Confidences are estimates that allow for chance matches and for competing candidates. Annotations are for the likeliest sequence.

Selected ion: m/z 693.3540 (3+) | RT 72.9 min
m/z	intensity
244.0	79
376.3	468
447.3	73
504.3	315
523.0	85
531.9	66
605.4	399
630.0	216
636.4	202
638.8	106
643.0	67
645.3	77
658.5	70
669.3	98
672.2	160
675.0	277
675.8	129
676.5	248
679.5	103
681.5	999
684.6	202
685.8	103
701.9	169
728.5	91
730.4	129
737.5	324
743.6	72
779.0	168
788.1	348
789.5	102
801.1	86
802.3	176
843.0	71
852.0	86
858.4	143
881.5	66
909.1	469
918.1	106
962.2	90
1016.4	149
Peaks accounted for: [(376.3, "y1 +K[TMT6plex]"), (504.3, "y2 +Q"), (605.4, "y3 +T"), (676.5, "y4 +A"), (789.5, "y5 +L"), (531.9, "y8^2 +DSA"), (638.8, "y10^2 +TI"), (918.1, "y15^2"), (244.0, "b2 +DQ"), (802.3, "b7"), (1016.4, "b9 +TI"), (645.3, "b12^2 +DSA"), (701.9, "b13^2 +L"), (737.5, "b14^2 +A"), (788.1, "b15^2 +T"), (852.0, "b16^2 +Q"), (658.5, "y4-18"), (523.0, "y8-18^2"), (630.0, "y10-18^2"), (679.5, "y11-18^2"), (743.6, "y12-18^2"), (801.1, "y13-18^2"), (858.4, "y14-18^2"), (909.1, "y15-18^2"), (636.4, "b12-18^2"), (728.5, "b14-18^2"), (779.0, "b15-18^2"), (843.0, "b16-18^2")]
Peptide call: DQTDDQVTIDSALATQK[TMT6plex]
P(correct): 99%
Other candidates: none
Modified residues: a TMT 6/10/11-plex tag on K17
Precursor error: +1.1 ppm
Intensity explained: 68%
Bond coverage: 8 of 16
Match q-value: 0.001
Measured neutral mass: 2077.040 Da
Stretches of unproven order: D1-Q2, T3-V7, T8-I9, D10-A12

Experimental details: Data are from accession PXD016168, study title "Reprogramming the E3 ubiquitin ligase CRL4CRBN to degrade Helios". The biological material was derived from Homo sapiens. Conditions of this sample: run type: fraction series; strain: Jurkat; material: cells; health: T-cell acute lymphoblastic leukemia cell line; time: 4 hours; tmt channels: vehicle (DMSO) x3, ALV1 1 µM, ALV2 1 µM; fraction: 6. The protein sample was treated with trypsin for digestion. Setup: Orbitrap Fusion Lumos, CID. The fragment scans are low resolution (about ±0.5 m/z).